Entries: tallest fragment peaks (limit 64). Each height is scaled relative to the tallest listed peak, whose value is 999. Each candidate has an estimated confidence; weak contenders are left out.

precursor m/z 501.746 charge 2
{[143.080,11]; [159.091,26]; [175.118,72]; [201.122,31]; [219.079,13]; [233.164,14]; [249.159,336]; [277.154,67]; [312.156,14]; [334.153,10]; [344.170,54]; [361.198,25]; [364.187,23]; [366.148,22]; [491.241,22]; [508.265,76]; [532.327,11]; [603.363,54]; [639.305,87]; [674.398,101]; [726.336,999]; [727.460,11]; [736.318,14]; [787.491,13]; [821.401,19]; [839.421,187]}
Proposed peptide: YLSMFWR 0.99
Theoretical neutral mass: 1001.4793 Da; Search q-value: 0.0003; Protein match: Bifunctional ligase/repressor BirA (birA, P06709); Residues: 132-138; Termini: one end was not made by the enzyme; Order not fixed by the main ion series: none
Labelled peaks:
- 159.09: immonium W
- 175.12: y(1)
- 201.12: int(LS)
- 219.08: int(SM)
- 249.16: a(2)
- 277.15: b(2)
- 334.15: int(FW)
- 344.17: y(2)-NH3
- 361.20: y(2)
- 364.19: b(3)
- 366.15: int(SMF)
- 491.24: y(3)-NH3
- 508.27: y(3)
- 639.31: y(4)
- 726.34: y(5)
- 839.42: y(6)

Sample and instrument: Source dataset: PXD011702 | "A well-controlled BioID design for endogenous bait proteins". Source species: Homo sapiens. Sample details: strain: HCT116; material: cells; treatment: doxorubicin and biotin; dose: doxorubicin 1 µM; biotin 50 µM; time: 24 h; medium: McCoy's 5A with dialyzed FBS; extract: streptavidin enrichment of biotinylated proteins. The proteins underwent trypsin digestion. These spectra were measured on Q Exactive. Peaks come from MaxQuant's processed lists, in which most multiply charged fragments are given as 1+.